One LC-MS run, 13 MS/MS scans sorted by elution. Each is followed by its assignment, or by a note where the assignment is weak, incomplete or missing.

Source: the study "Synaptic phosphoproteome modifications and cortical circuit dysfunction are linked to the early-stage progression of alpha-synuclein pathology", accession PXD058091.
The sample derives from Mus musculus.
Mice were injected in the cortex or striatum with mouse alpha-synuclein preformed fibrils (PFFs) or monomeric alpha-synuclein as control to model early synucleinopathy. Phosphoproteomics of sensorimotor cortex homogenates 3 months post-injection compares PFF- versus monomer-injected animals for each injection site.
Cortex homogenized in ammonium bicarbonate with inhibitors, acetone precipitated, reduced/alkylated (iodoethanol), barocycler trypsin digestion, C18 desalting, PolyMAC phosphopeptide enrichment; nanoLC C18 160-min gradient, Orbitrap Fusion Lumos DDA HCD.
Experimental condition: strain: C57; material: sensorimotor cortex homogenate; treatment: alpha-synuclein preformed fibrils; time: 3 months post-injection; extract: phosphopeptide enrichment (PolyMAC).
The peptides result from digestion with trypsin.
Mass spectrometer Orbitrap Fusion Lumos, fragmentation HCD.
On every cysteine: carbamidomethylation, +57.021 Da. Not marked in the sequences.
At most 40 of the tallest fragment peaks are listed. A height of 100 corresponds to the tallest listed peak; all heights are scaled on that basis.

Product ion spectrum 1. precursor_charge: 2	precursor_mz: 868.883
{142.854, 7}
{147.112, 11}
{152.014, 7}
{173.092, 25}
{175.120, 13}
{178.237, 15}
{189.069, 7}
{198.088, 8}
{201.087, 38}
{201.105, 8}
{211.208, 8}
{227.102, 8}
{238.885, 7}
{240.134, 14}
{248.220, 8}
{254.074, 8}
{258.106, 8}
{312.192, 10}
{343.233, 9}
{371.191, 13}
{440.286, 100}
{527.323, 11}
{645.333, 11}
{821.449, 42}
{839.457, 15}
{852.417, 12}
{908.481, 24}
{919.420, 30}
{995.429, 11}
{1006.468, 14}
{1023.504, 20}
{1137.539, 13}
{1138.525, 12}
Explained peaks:
147.11,y1
343.23,y3
440.29,y4
527.32,y5
919.42,y8
1006.47,y9
201.09,b2
371.19,b4
821.45,y8-H3PO4
908.48,y9-H3PO4
1023.50,y10-H3PO4
1137.54,y11-H3PO4
173.09,a2
189.07,int. GM
Call: AELGMNDSPS[Phospho]QSPPVK (0.50); or AELGMNDSPSQS[Phospho]PPVK (0.35); or AELGMNDS[Phospho]PSQSPPVK (0.10)
The doubt is over which residue is modified.

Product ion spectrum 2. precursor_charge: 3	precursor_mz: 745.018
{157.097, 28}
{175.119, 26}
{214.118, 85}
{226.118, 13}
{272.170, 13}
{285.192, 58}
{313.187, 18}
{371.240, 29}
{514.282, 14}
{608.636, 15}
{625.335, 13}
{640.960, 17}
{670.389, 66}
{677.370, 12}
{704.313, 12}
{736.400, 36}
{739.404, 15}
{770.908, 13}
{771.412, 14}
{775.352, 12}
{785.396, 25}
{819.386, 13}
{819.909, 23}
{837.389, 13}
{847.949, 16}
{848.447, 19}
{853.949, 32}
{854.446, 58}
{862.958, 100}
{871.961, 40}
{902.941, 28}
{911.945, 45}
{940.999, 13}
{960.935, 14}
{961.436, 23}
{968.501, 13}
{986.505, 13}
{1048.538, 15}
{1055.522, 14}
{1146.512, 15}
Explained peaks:
175.12,y1
371.24,y3
670.39,y6
837.39,y7
1146.51,y10
785.40,y14²⁺
960.94,y17²⁺
157.10,b2
214.12,b3
313.19,b4
739.40,y7-H3PO4
819.39,y7-H2O
854.45,y8-H3PO4
1048.54,y10-H3PO4
736.40,y14-H3PO4²⁺
819.91,y15-H3PO4²⁺
911.95,y17-H3PO4²⁺
285.19,a4
704.31,int. PSS[Phospho]PVR
961.44,y17²⁺ 13C
Call: GVGVPSS[Phospho]PVRAPPDS[Phospho]PTTPVR (0.95)
PTMs: phosphorylation on S7 and phosphorylation on S15
Theoretical neutral mass: 2232.0341 Da
Residues the ladder does not order: G1-V2, P5-S7, P8-A11, P12-D14, P16-T18, P19-V20

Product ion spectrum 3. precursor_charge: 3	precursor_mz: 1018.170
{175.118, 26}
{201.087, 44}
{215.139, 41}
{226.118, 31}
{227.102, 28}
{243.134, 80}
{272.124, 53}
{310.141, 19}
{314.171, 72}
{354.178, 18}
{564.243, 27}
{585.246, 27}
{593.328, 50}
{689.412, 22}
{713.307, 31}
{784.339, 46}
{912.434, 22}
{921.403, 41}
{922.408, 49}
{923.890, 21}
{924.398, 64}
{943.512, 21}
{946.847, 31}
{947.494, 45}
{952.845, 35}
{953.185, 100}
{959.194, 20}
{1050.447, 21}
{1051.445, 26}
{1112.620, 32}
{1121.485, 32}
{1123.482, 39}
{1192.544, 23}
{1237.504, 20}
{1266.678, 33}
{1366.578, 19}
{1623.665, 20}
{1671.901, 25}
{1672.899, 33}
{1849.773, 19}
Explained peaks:
175.12,y1
922.41,y18²⁺
689.41,b7
1112.62,b12
1266.68,b14
593.33,y12-H3PO4²⁺
1671.90,b19-H3PO4
1672.90,b19-H3PO4 13C
Call: RAPPGPLPPAASPGPPAAS[Phospho]PPAAPSS[Phospho]PRAPR (0.40); or RAPPGPLPPAASPGPPAAS[Phospho]PPAAPS[Phospho]SPRAPR (0.20)
The doubt is over which residue is modified.

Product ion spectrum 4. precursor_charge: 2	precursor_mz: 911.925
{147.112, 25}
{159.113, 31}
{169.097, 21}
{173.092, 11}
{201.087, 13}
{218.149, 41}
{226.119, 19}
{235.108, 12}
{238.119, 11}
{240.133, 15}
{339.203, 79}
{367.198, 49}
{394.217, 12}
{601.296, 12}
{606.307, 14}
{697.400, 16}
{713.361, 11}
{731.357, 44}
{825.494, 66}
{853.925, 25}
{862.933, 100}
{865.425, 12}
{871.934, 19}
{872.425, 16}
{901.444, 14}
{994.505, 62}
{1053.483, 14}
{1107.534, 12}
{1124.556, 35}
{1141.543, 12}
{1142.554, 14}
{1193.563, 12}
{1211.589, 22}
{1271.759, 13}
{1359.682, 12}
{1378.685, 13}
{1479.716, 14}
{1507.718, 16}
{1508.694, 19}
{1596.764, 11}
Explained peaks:
147.11,y1
218.15,y2
731.36,y7
367.20,b4
601.30,b6
1211.59,y12-H3PO4
606.31,y12-H3PO4²⁺
994.51,b10-H3PO4
1507.72,b15-H3PO4
240.13,a3
339.20,a4
862.93,precursor-H3PO4²⁺
169.10,int. PA
173.09,int. EA-CO
201.09,int. EA
235.11,int. FS
Call: [Gln->pyro-Glu]-QVGVFSPARS[Phospho]PGTEEAK (0.90)
PTMs: cyclisation to pyroglutamate on the N-terminus and phosphorylation on S10
Theoretical neutral mass: 1821.8298 Da
Residues the ladder does not order: Q1-V4, F5-S6, P7-S10, P11-E15

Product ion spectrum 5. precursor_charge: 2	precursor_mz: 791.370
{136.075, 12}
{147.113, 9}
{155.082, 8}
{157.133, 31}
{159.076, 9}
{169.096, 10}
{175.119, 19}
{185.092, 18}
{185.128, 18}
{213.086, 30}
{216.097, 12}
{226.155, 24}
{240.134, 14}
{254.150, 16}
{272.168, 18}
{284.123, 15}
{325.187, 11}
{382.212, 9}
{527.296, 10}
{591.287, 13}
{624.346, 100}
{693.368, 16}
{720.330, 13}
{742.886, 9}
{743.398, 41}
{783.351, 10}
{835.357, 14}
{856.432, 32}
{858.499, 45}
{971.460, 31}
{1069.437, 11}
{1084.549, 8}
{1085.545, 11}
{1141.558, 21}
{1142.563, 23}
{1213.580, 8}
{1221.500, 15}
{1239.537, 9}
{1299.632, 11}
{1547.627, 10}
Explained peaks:
175.12,y1
272.17,y2
527.30,y5
624.35,y6
1069.44,y9
185.13,b2
1239.54,b12
693.37,y7-H3PO4
856.43,y8-H3PO4
971.46,y9-H3PO4
1084.55,y10-H3PO4
1299.63,y13-H3PO4
254.15,b3-H2O
325.19,b4-H2O
382.21,b5-H2O
1141.56,b12-H3PO4
1221.50,b12-H2O
157.13,a2
159.08,int. SA
169.10,int. AP
185.09,int. PS
216.10,int. SAG
136.08,imm. Y
1085.55,y10-H3PO4 13C
1142.56,b12-H3PO4 13C
Call: ALSAGLDYS[Phospho]PPSAPR (0.99)
PTMs: phosphorylation on S9
Theoretical neutral mass: 1580.7236 Da
Residues the ladder does not order: A1-L2, S3-L6, D7-S9, P11-S12

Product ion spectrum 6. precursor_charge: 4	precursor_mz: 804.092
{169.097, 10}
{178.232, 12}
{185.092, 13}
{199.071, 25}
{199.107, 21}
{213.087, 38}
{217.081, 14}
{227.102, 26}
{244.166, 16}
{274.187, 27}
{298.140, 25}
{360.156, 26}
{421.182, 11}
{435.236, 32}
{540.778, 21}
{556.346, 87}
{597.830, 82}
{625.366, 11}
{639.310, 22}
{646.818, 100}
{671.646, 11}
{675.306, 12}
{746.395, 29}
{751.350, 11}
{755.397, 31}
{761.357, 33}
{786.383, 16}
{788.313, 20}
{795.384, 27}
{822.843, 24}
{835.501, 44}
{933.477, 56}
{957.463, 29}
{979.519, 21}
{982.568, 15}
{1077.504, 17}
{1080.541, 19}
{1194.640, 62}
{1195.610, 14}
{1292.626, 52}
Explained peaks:
435.24,y3
761.36,y6
822.84,y14-H3PO4²⁺
Call: VDIITEEM[Oxidation]PENALPS[Phospho]DEDDKDPNDPYR (0.55)

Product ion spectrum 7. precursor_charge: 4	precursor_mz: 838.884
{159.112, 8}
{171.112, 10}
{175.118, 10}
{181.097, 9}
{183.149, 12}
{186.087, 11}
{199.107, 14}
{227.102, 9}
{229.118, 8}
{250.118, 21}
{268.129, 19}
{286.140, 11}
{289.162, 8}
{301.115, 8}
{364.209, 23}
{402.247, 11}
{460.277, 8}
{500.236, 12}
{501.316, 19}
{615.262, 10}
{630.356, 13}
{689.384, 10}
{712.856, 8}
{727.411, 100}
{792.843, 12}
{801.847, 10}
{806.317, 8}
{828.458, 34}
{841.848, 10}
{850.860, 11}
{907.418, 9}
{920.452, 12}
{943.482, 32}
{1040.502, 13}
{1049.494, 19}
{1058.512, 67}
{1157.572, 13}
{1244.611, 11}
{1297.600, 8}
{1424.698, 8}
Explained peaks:
175.12,y1
289.16,y2
402.25,y3
501.32,y4
630.36,y5
727.41,y6
364.21,y6²⁺
828.46,y7
943.48,y8
1058.51,y9
1157.57,y10
1244.61,y11
229.12,b2
286.14,b3
1040.50,y9-H2O
1424.70,y13-H2O
712.86,y13-H2O²⁺
268.13,b3-H2O
806.32,b15-H2O²⁺
801.85,b16-H3PO4²⁺
171.11,int. PT-CO
181.10,int. PT-H2O
199.11,int. PT
227.10,int. PE
500.24,int. PTSVD
615.26,int. PTSVDD
Call: LDGETAS[Phospho]DSESRAETAPLPTSVDDTPEVLNR (0.25); or LDGETASDS[Phospho]ESRAETAPLPTSVDDTPEVLNR (0.20); or LDGETASDSES[Phospho]RAETAPLPTSVDDTPEVLNR (0.15); or LDGET[Phospho]ASDSESRAETAPLPTSVDDTPEVLNR (0.10)
The doubt is over which residue is modified.

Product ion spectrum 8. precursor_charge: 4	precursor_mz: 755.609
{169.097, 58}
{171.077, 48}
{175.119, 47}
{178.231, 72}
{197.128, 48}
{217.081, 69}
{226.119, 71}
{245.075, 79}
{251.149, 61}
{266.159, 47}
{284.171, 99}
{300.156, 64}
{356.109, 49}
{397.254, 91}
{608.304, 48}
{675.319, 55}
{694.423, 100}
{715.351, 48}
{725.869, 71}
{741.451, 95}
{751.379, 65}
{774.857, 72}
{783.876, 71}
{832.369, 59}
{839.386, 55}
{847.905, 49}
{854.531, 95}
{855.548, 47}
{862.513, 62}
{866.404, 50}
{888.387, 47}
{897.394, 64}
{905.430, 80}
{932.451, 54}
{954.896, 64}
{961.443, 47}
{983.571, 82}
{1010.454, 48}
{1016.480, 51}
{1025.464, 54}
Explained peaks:
284.17,y2
397.25,y3
694.42,y6
774.86,y13²⁺
832.37,y14²⁺
741.45,b7
854.53,b8
983.57,b9
266.16,y2-H2O
862.51,y8-H3PO4
725.87,y13-H3PO4²⁺
847.91,y15-H3PO4²⁺
300.16,int. LEG
Call: VKLTLEGLEEDEDDDDDKVS[Phospho]PTVLHK (0.90)
PTMs: phosphorylation on S20
Theoretical neutral mass: 3018.3958 Da
Residues the ladder does not order: V1-G7, E10-E12, D14-S20, P21-V23, H25-K26

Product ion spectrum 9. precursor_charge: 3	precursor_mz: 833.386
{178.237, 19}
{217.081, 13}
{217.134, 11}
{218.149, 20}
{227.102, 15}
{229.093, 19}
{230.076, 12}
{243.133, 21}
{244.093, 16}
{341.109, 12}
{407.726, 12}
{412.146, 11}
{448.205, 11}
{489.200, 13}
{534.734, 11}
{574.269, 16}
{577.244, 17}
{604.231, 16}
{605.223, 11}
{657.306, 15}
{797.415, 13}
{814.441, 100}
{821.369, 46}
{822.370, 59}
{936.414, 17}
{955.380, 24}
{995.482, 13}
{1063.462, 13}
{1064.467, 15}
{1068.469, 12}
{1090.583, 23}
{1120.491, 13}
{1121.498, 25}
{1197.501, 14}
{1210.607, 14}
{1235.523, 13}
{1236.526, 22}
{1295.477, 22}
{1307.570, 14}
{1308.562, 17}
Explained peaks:
814.44,y7
407.73,y7²⁺
1090.58,y9
1295.48,b12
797.42,y7-NH3
955.38,b10-H3PO4
1068.47,b11-H3PO4
534.73,b11-H3PO4²⁺
1197.50,b12-H3PO4
Call: HS[Phospho]SATESADSIEIYIPEAQTRL (0.20); or HSS[Phospho]ATESADSIEIYIPEAQTRL (0.10); or HSSATES[Phospho]ADSIEIYIPEAQTRL (0.10); or HSSAT[Phospho]ESADSIEIYIPEAQTRL (0.10)
The doubt is over which residue is modified.

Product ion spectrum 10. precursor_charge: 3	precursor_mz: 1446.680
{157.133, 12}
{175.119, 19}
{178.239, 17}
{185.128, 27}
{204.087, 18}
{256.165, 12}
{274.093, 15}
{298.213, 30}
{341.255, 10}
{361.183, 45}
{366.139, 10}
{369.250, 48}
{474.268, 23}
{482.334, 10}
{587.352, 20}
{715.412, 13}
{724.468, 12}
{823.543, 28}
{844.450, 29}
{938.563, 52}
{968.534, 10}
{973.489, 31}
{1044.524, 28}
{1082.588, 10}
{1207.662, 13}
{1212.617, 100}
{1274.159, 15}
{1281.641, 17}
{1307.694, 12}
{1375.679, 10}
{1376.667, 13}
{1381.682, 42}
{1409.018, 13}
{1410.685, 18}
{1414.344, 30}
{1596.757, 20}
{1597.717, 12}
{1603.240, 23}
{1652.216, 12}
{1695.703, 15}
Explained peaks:
175.12,y1
361.18,y3
474.27,y4
587.35,y5
715.41,y6
844.45,y7
973.49,y8
1044.52,y9
1212.62,y11
185.13,b2
298.21,b3
369.25,b4
482.33,b5
724.47,b7
823.54,b8
938.56,b9
1207.66,b12
968.53,b19²⁺
1281.64,y12-H3PO4
1410.69,y13-H3PO4
1596.76,y15-H3PO4
1603.24,b30-H2O²⁺
157.13,a2
341.26,a4
256.17,int. ALA
Call: IALALNKVDGPDVALKDSDQVAQS[Phospho]DGEES[Phospho]PAAEEQLLGER (0.65); or IALALNKVDGPDVALKDS[Phospho]DQVAQSDGEES[Phospho]PAAEEQLLGER (0.35)
The doubt is over which residue is modified.

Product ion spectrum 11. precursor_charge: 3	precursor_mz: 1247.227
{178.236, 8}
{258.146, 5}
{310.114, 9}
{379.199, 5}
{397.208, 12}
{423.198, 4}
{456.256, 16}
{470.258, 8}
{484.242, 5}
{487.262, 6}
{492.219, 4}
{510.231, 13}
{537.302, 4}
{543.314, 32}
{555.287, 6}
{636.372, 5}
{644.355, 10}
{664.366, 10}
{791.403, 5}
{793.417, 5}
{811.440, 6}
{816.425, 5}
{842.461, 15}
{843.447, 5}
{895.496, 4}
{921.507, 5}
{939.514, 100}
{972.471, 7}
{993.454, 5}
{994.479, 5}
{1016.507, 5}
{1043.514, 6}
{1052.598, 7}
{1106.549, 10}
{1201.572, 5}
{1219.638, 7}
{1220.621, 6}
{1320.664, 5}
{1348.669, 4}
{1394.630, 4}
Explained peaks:
543.31,y5
644.36,y6
842.46,y8
939.51,y9
470.26,y9²⁺
1052.60,y10
310.11,b3
423.20,b4
510.23,b5
791.40,b8
993.45,b10
1106.55,b11
1219.64,b12
258.15,y2-H2O
921.51,y9-H2O
492.22,b5-H2O
397.21,int. PPTT
484.24,int. PLASD
Call: GHDLSPLASDILTNTS[Phospho]GSM[Oxidation]DEGDDYLPPTTPAVEK (0.30); or GHDLSPLASDILTNTSGS[Phospho]M[Oxidation]DEGDDYLPPTTPAVEK (0.30); or GHDLSPLASDILTNT[Phospho]SGSM[Oxidation]DEGDDYLPPTTPAVEK (0.15); or GHDLSPLASDILTNTSGSM[Oxidation]DEGDDY[Phospho]LPPTTPAVEK (0.05)
The doubt is over which residue is modified.

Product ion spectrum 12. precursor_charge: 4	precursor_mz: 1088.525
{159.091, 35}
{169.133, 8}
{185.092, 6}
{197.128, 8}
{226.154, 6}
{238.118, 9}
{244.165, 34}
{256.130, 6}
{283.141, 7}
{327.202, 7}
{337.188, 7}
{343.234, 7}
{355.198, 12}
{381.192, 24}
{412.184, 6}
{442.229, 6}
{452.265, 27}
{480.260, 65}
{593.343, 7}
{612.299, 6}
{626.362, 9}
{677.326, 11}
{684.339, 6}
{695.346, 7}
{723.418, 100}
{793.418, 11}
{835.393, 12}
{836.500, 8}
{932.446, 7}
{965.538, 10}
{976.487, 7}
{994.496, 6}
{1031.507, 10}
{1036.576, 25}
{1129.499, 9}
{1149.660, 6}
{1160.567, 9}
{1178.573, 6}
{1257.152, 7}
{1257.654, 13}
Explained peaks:
244.17,y2
343.23,y3
626.36,y5
723.42,y6
836.50,y7
965.54,y8
1036.58,y9
1149.66,y10
1257.15,y22²⁺
197.13,b2
355.20,b4
1129.50,b11
226.15,y2-H2O
337.19,b4-H2O
835.39,b9-H3PO4
932.45,b10-H3PO4
1031.51,b11-H3PO4
169.13,a2
327.20,a4
185.09,int. PS
238.12,int. PSA-H2O
256.13,int. PSA
283.14,int. PGQ
381.19,int. PPW
412.18,int. PGQE
442.23,int. PDTK
480.26,int. PPWV
695.35,int. PPTRNE
159.09,imm. W
1257.65,y22²⁺ 13C
Call: VPSAPGQES[Phospho]PVPDTKST[Phospho]PPTRNEPTTPSWLAEIPPWVPK (0.25); or VPSAPGQES[Phospho]PVPDTKSTPPTRNEPTT[Phospho]PSWLAEIPPWVPK (0.15); or VPSAPGQES[Phospho]PVPDTKS[Phospho]TPPTRNEPTTPSWLAEIPPWVPK (0.10); or VPSAPGQES[Phospho]PVPDT[Phospho]KSTPPTRNEPTTPSWLAEIPPWVPK (0.05)
The doubt is over which residue is modified.

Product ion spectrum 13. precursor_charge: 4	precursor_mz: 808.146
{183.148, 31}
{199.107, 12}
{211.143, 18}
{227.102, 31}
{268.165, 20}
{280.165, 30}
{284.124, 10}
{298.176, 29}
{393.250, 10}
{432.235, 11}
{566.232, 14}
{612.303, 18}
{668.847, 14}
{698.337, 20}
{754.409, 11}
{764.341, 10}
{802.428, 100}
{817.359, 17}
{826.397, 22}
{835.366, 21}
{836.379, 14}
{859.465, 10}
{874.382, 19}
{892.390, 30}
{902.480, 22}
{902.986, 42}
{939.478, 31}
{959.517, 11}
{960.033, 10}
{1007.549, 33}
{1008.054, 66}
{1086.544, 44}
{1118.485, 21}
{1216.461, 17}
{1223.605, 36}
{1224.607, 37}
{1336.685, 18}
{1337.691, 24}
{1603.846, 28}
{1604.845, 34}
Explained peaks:
432.24,y3
698.34,y5
826.40,y6
939.48,y7
1086.54,y8
1223.61,y9
612.30,y9²⁺
1336.69,y10
668.85,y10²⁺
1603.85,y13
802.43,y13²⁺
902.48,y15²⁺
1007.55,y17²⁺
1216.46,b15
566.23,b9-H3PO4
835.37,b12-H3PO4
892.39,b13-H3PO4
1118.49,b15-H3PO4
183.15,int. PL-CO
199.11,int. PT
211.14,int. PL
227.10,int. PE
268.17,int. LPG
280.17,int. PLS-H2O
284.12,int. GPE
298.18,int. PLS
902.99,y15²⁺ 13C
1008.05,y17²⁺ 13C
1224.61,y9 13C
1337.69,y10 13C
1604.85,y13 13C
Call: GGGGGGS[Phospho]PGPTAGPEPLSLPGILHFIQHEWAR (0.85)
PTMs: phosphorylation on S7
Theoretical neutral mass: 3228.5506 Da
Residues the ladder does not order: G1-E15, P16-L17, S18-L19, P20-I22, H28-E29, W30-R32